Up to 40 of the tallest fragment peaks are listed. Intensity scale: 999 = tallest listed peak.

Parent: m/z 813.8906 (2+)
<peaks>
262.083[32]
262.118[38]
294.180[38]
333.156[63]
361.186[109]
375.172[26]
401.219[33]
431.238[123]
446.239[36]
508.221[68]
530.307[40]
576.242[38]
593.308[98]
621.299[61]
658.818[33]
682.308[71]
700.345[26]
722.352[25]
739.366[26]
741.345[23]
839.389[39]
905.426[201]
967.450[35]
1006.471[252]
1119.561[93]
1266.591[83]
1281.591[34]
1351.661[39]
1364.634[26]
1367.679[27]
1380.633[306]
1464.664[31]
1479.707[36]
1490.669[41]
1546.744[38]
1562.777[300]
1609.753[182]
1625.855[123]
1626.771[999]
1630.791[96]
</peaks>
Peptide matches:
#1 FVNM[Oxidation]LTC[Carbamidomethyl]SQVHFK [0.99]
Mods: oxidation on M4 and carbamidomethylation on C7
Calculated mass: 1625.7694 Da
Error: -1.7 ppm
Protein match: Protein zwilch homolog (Zwilch, Q8R060)
Residues: 577-589
Taxon: Mus musculus
Observed mass: 1625.767 Da
Order not shown by the fragments: C7-Q9, F12-K13
Peak assignments: y2 at 294.180, b3 at 361.186, int(NM[Oxidation]L) at 375.172, y3 at 431.238, b4 at 508.221, y4 at 530.307, a5 at 593.308, b5 at 621.299, y11-17^2 at 682.308, b6 at 722.352, y7 at 905.426, y8 at 1006.471, y9 at 1119.561, y10 at 1266.591, y11 at 1380.633, y12 at 1479.707, prec at 1626.771

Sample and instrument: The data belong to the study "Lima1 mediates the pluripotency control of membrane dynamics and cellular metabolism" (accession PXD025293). The biological source of the sample is Mus musculus. Protease for the digest: trypsin. MS/MS acquired on timsTOF Pro. The peak lists were processed by MaxQuant, which moves fragments of known charge to their 1+ m/z.